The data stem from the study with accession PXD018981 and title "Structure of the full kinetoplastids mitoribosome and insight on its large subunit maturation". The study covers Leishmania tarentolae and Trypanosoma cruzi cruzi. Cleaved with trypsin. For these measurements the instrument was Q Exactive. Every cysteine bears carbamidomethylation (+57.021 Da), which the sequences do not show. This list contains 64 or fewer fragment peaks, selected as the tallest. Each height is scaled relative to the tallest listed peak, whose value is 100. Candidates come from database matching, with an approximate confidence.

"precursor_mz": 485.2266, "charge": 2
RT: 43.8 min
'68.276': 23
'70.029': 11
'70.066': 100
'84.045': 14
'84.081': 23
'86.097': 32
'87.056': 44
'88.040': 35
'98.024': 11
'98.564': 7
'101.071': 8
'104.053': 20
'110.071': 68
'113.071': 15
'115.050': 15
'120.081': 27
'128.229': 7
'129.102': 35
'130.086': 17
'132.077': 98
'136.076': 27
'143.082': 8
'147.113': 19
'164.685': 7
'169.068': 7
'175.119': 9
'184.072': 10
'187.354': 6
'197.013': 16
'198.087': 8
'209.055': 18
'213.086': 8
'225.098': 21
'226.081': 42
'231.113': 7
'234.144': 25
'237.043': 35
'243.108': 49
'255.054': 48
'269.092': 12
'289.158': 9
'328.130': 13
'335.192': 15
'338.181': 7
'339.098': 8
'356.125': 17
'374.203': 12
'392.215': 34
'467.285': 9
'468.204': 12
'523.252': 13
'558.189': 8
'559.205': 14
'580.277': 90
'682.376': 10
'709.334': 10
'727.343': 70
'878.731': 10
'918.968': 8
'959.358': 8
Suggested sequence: NQFGMGTSK
Assignment confidence: secure
Could also be: none
PTMs: none
Chemical formula: C40H64N12O14S
Monoisotopic mass: 968.4386 Da
Precursor error: +0.1 ppm
Intensity explained: 43%
Bonds covered: 7 of 8
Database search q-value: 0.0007
Measured neutral mass: 968.439 Da
Termini: one end was not made by the enzyme
Order not shown by the fragments: N1-Q2
Peaks accounted for:
- Q-NH3 immonium, 84.045
- K-NH3 immonium, 84.081
- a1, 87.056
- Q immonium, 101.071
- M immonium, 104.053
- F immonium, 120.081
- y1-H2O, 129.102
- y1-NH3, 130.086
- y1, 147.113
- b2-H2O, 225.098
- b2-NH3, 226.081
- y2, 234.144
- b2, 243.108
- y3, 335.192
- y4-H2O, 374.203
- y4, 392.215
- y5, 523.252
- y6, 580.277
- y7-H2O, 709.334
- y7, 727.343